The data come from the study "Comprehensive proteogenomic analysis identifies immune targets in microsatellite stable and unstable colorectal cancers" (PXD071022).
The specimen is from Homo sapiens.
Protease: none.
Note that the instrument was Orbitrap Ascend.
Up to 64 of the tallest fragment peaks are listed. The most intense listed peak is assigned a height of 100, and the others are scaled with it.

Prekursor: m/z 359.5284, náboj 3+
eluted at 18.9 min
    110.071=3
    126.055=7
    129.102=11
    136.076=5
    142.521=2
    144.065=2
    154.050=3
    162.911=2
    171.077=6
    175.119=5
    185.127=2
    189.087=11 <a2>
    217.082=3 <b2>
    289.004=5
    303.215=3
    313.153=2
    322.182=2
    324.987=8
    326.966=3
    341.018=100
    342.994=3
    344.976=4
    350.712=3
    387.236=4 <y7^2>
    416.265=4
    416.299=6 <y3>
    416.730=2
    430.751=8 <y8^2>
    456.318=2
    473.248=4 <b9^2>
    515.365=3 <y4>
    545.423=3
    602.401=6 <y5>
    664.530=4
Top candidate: SESGNSVKRL - firm, 99%
Molecular formula: C43H77N15O17
Theoretical neutral mass: 1075.5622 Da
Error: +1.1 ppm
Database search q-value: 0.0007
Protein's organism: Homo sapiens
Residues whose order the peaks leave open: S1-E2, G4-N5, K8-R9